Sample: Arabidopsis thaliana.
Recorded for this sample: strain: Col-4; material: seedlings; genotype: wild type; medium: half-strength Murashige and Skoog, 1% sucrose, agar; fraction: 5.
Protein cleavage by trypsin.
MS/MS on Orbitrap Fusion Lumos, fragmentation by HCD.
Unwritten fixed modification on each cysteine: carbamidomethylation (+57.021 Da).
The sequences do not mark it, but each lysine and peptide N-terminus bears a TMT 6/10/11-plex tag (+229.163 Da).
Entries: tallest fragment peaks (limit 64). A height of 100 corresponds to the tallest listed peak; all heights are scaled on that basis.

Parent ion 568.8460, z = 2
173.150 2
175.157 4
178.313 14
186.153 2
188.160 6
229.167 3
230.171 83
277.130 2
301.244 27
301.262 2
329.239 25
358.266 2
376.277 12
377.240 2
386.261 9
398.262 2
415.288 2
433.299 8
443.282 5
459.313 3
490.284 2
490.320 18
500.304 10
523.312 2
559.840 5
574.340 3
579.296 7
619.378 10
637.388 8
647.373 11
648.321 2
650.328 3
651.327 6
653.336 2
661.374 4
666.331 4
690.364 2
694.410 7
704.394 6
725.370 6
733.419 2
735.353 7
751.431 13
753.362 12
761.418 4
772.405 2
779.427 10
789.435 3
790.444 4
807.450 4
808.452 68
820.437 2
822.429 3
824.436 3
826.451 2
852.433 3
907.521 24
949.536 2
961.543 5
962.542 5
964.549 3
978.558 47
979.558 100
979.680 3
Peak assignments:
intact tag	230.171
y7	808.452
a1	301.244
b1	329.239
y3	490.320
y6	751.431
y1	376.277
b5	647.373
y4-H2O	619.378
b4	500.304
b2	386.261
y2	433.299
y4	637.388
y5	694.410
b6	704.394
precursor-H2O++	559.840
b3	443.282
b7	761.418
a3	415.288
a7	733.419
a2	358.266
Proposed sequence: VGGGFGGK
Est. probability: 99%
Formula: C46[13C]8H87N11[15N]2O13; Calculated mass: 1135.6755 Da; Error: +1.7 ppm; Bonds covered: 7 of 7; Precursor neutral mass: 1135.677 Da; Order taken from the database: none